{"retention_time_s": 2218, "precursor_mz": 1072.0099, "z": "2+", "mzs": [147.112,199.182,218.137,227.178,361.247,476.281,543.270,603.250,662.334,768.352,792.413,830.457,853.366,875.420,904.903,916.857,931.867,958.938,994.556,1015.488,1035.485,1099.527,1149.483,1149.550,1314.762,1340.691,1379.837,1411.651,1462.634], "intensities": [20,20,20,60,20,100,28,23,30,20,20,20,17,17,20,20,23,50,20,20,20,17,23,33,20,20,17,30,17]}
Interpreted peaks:
ion	m/z
y1	147.112
a2	199.182
b2	227.178
y3	361.247
y4	476.281
y16^2+	958.938
y17^2+	1015.488
y8	1035.485
y9	1149.550
y11	1411.651
Candidate sequences: {"LLLGGYDDFNC(cam)NVWDTLK": 0.90}
Monoisotopic mass: 2142.0092 Da
Matched intensity: 49%
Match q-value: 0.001
Neutral mass: 2142.005 Da

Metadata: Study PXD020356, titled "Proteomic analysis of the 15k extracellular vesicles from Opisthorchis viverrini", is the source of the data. Organism(s): Opisthorchis viverrini. Sample conditions: material: extracellular vesicles pelleting at 15,000 g (microvesicles); extract: EV cargo (luminal) proteins. Cleavage enzyme: trypsin. Mass spectrometer used: TripleTOF 6600.